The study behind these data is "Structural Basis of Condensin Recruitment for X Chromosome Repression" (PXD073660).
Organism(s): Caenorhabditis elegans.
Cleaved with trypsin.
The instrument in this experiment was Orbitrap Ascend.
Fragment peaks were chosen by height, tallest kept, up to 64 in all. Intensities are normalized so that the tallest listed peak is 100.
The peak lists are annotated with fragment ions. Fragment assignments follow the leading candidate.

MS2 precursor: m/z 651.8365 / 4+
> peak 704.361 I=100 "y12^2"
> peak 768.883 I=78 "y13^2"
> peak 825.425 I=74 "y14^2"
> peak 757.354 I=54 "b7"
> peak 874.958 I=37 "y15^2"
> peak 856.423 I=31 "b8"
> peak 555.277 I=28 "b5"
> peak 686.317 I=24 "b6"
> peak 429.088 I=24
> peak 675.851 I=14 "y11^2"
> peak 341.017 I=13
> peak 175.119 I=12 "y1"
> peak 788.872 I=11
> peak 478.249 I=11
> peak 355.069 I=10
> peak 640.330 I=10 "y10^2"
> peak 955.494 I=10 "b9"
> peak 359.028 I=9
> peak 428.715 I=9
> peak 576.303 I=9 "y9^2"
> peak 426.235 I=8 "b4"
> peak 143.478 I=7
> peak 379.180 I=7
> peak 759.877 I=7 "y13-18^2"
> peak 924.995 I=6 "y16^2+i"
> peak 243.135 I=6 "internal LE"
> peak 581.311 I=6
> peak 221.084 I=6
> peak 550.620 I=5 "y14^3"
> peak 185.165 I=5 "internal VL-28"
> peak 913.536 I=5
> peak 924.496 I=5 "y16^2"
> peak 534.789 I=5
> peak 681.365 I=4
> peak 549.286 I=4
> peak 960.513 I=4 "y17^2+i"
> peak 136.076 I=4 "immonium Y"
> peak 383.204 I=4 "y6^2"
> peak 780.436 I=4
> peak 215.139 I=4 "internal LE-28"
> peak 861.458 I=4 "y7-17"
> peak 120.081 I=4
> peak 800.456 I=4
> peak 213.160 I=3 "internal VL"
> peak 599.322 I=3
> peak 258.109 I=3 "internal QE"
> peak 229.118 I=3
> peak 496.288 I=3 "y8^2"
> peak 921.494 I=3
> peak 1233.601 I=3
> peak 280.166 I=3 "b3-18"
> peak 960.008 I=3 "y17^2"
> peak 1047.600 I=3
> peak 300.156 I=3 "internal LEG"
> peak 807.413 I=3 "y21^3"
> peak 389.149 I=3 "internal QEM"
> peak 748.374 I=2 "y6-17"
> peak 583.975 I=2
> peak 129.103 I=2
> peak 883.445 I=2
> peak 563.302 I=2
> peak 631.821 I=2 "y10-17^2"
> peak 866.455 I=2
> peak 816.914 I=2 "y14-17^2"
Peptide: [+26.0157]-ASIQEMAVVLEGAQC[+57.0215]IIGYRVDR
Confidence: 85%
Precursor error: -1.2 ppm; Explained intensity: 77%; Bond coverage: 15 of 22; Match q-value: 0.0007; From protein: Condensin complex subunit dpy-26 (dpy-26, G5EGE9); Protein positions: 92-114